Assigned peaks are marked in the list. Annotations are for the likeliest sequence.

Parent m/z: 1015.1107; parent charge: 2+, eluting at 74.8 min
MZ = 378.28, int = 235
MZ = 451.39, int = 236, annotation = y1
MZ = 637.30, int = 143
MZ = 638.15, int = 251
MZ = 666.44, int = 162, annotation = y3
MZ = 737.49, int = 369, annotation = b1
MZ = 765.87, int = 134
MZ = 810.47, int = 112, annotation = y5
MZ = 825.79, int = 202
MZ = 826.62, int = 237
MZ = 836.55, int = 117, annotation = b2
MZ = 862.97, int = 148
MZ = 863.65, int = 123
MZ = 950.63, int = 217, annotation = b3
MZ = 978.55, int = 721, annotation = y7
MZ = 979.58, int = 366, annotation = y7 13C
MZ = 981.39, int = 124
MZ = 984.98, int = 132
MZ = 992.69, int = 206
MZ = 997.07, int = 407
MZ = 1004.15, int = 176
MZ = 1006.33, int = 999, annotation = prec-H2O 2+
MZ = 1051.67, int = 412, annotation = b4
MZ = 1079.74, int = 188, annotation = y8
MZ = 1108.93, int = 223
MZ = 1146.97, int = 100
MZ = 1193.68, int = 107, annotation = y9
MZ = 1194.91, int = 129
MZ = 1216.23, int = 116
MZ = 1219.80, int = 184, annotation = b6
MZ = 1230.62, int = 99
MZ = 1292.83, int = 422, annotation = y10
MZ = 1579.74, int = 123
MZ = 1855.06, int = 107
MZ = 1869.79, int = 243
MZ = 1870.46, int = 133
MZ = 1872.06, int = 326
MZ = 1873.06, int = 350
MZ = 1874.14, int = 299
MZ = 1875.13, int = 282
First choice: [TMTpro]-K[TMTpro]VNTPAGSSQK[TMTpro] (prob. 99%)
Theoretical neutral mass: 2028.2149 Da; Precursor error: -4.0 ppm; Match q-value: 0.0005; Organism: Homo sapiens; Order not shown by the fragments: P5-A6, G7-S8, S9-Q10

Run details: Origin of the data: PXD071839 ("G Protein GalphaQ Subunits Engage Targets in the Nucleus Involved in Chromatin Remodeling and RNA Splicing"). In terms of species, the sample is from Homo sapiens. Proximity labeling screen to identify signaling partners of the G protein alpha subunit Galphaq in HEK293A cells using TurboID fused to wild-type or constitutively active (Q209L) Galphaq, with a plasma membrane-targeted TurboID-CaaX as a non-specific control, each in triplicate. Biotinylated proteins were captured by streptavidin and quantified by TMT10plex multiplexed LC-MS/MS. Experimental condition: strain: HEK293A; material: cells; extract: streptavidin pulldown of biotinylated proteins; multiplexed conditions: Galphaq(Q209L)-TurboID, Galphaq(wild type)-TurboID, TurboID-CaaX control. The digest was prepared with trypsin. The fragmentation method was CID, and the measurements were made on Orbitrap Fusion. Fragment m/z values are accurate only to about 0.5.